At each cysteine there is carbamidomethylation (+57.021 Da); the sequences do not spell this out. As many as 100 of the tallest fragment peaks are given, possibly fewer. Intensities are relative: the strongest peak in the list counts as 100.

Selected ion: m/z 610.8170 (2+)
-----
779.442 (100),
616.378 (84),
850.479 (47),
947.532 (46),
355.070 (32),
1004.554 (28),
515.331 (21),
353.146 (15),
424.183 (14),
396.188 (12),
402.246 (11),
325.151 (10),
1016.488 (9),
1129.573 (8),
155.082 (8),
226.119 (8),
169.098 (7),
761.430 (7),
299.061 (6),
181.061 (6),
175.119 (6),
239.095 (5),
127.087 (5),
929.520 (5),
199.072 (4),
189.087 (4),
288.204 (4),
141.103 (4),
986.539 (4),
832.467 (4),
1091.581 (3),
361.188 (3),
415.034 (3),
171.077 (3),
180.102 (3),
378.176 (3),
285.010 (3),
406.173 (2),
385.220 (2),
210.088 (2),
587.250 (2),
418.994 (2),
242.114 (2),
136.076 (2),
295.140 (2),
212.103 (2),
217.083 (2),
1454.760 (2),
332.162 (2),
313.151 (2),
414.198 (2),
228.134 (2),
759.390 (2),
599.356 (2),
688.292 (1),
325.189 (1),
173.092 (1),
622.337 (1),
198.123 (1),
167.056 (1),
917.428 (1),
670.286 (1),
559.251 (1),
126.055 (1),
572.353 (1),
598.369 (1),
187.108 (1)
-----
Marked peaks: y6 (779.442), y5 (616.378), y7 (850.479), y8 (947.532), y9 (1004.554), y4 (515.331), b4-H2O (353.146), b5-H2O (424.183), y3 (402.246), internal-GP (155.082), internal-GPA (226.119), internal-PA (169.098), y6-H2O (761.430), y1 (175.119), internal-GP-CO (127.087), y8-H2O (929.520), b2-H2O (199.072), a2 (189.087), y2 (288.204), internal-PA-CO (141.103), y9-H2O (986.539), y7-H2O (832.467), y10 (1091.581), y3-NH3 (385.220), b6-H2O (587.250), internal-SGP (242.114), immonium Y (136.076), b2 (217.083), internal-PAY (332.162), internal-SGPA (313.151), internal-LN (228.134), y5-NH3 (599.356), b7-H2O (688.292), y5-H2O (598.369)
Proposed peptide: ESGPAYTLNIR
Assignment confidence: 0.99
Mods: none | Theoretical neutral mass: 1219.6197 Da | Share of listed intensity explained: 77% | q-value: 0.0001 | Measured neutral mass: 1219.619 Da | Stretches of unproven order: none

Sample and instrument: Species in the dataset: Spodoptera frugiperda and Trichoplusia ni. Experimental condition: strain: High Five; material: cells; extract: tryptic peptides, high pH reversed-phase prefractionated; method: MaxQuant Andromeda peak list, HCD FTMS. Enzyme: trypsin. Fragment m/z values are singly charged equivalents where a charge could be assigned, and as recorded otherwise.